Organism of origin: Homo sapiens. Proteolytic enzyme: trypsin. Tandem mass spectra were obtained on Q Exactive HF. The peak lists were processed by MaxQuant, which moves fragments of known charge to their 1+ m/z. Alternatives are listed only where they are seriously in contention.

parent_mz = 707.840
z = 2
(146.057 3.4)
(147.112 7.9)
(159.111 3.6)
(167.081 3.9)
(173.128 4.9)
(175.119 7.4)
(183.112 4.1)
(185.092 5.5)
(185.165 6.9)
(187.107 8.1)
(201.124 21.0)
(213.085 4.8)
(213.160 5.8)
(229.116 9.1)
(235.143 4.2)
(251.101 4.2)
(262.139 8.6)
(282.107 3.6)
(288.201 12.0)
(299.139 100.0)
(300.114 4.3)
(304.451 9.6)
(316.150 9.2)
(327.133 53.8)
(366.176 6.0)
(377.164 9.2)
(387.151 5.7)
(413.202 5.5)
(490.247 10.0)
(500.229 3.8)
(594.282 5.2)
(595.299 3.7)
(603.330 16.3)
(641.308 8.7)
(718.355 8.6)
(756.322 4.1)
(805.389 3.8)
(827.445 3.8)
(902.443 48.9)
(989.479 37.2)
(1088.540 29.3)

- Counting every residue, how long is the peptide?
  Residue count: 12.

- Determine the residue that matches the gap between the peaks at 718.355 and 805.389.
  Peak-to-peak difference 87.034; matches serine (S), residue mass 87.032.

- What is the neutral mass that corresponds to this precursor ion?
  By the relation M = (m/z − 1.00728) × 2, M is 1413.665 Da.

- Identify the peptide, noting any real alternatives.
  YYVSPSDLLDDK (0.99)

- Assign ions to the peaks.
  {"y1": 147.112, "int. VS-CO": 159.111, "int. SP-H2O": 167.081, "int. SP": 185.092, "int. VS": 187.107, "int. DL-CO": 201.124, "int. DL": 229.116, "y2": 262.139, "a2": 299.139, "int. SDL": 316.150, "b2": 327.133, "y3": 377.164, "int. SPSD": 387.151, "int. PSDL": 413.202, "y4": 490.247, "y5": 603.330, "int. PSDLLD": 641.308, "y6": 718.355, "y7": 805.389, "y8": 902.443, "y9": 989.479, "y10": 1088.540}

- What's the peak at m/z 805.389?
  The peak at m/z 805.389 belongs to y7, i.e. the last 7 residues (SDLLDDK), charge 1+.

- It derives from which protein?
  Mediator of RNA polymerase II transcription subunit 1 (MED1, Q15648), residues 224 to 235.

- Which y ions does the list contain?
  y1, y2, y3, y4, y5, y6, y7, y8, y9 and y10.